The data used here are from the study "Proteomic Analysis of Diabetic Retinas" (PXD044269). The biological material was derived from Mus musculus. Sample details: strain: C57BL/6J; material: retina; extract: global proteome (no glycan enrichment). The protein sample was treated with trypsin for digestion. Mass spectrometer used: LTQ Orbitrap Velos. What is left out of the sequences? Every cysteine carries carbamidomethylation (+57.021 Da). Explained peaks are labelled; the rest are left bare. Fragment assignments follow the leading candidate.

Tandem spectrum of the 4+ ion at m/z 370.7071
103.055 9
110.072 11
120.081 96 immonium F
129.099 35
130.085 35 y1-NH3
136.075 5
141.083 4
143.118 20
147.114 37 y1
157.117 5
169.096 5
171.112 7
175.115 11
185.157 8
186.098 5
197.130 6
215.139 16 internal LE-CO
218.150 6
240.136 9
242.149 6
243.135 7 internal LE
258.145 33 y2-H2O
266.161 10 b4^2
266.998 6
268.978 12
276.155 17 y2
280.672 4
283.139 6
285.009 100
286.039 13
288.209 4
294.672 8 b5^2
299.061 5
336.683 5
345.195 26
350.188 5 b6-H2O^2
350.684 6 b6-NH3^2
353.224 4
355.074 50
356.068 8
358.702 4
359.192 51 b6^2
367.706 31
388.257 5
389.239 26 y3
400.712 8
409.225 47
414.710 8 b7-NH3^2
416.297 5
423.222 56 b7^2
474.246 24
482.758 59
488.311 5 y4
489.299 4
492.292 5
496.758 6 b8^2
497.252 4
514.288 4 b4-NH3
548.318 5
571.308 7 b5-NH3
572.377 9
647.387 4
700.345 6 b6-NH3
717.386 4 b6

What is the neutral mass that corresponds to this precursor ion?
It comes to 1478.799 Da, via (m/z − 1.00728) × 4.

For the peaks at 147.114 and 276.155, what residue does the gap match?
The residue matching the gap of 129.041 is glutamate (E), residue mass 129.043.

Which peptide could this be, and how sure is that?
RAFRGEQFVLEK
Reliability: secure

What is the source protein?
Beta-crystallin B3 (Crybb3, Q9JJU9), residues 72 to 83.

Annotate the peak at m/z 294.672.
At m/z 294.672 the ion is b5^2, which denotes the first 5 residues (RAFRG), charge 2+.

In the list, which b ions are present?
b4, b5, b6, b7 and b8.